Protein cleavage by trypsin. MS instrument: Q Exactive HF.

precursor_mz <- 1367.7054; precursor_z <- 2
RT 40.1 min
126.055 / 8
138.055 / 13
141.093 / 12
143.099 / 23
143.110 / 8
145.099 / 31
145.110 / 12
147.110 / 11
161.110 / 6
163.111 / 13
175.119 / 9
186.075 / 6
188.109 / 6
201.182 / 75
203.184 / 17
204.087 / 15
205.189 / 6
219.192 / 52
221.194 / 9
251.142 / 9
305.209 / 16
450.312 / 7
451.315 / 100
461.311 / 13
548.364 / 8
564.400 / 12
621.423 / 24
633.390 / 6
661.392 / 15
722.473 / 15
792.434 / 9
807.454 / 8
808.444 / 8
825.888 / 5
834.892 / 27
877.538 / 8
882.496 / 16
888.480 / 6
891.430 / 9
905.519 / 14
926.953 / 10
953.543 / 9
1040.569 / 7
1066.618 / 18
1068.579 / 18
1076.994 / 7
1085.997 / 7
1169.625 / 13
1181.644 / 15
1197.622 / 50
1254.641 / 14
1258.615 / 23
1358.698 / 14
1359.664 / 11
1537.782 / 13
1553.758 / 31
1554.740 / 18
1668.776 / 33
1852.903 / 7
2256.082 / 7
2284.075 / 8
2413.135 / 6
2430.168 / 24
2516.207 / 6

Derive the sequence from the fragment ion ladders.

Precursor (2+) at m/z 1367.7054: neutral mass 2733.396 Da.

y ladder, starting at 19.018 for water plus a proton, read from the C-terminus:
y1 451.315: +432.297 = K(+304.21)
y2 564.400: +113.085 = L/I
y3 621.423: +57.023 = G
y4 722.473: +101.050 = T
y5 882.496: +160.023 = C(+57.02)
y6 953.543: +71.047 = A
y7 1066.618: +113.075 = L/I
y8 1181.644: +115.026 = D
y ion 1537.782: +356.138 = an unassigned stretch
MH+ exceeds the last y ion by 1196.62, corresponding to an unassigned stretch

b ions: N-terminus first, starting mass one proton (1.007):
b1 461.311: +460.304 = R with the terminal +304.21
b3 661.392: +200.081 = tentatively A + E, order unknown
b4 792.434: +131.042 = M
b5 905.519: +113.085 = L/I
b6 1068.579: +163.060 = Y
b7 1197.622: +129.043 = E
b8 1254.641: +57.019 = G
b ion 1553.758: +299.117 = an unassigned stretch
b ion 1668.776: +115.018 = D
b ion 1852.903: +184.127 = tentatively A + L/I, order unknown
b ion 2284.075: +431.172 = an unassigned stretch
Delta (MH+ - H2O - last b): 432.32 = K(+304.21)

The steps fix (+304.21)-R[gap 200.081]MLYEG[gap 299.117]DLAC(+57.02)TGLK(+304.21), where a mass stands for residues that they leave open. L is written for L/I.

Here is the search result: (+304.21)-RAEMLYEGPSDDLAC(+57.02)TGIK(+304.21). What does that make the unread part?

AE weighs 200.080, for the gap of 200.081.
PSD weighs 299.112, for the gap of 299.117.
The peptide's calculated mass is 2733.393 Da.

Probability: 99%
Annotation:
451.315  y1
1197.622  b7
1668.776  b12
1553.758  b11
834.892  b12(2+)
621.423  y3
1068.579  b6
1066.618  y7
305.209  tag ion
882.496  y5
1181.644  y8
661.392  b3
722.473  y4
905.519  b5
1358.698  p-H2O(2+)
1254.641  b8
461.311  b1
1537.782  y12
1169.625  a7
564.400  y2
926.953  b14(2+)
891.430  b13(2+)
792.434  b4
953.543  y6
2284.075  b18
1852.903  b14
1076.994  b17-H2O(2+)
1085.997  b17(2+)
2256.082  y18-H2O
633.390  a3
888.480  b5-NH3
825.888  b12-H2O(2+)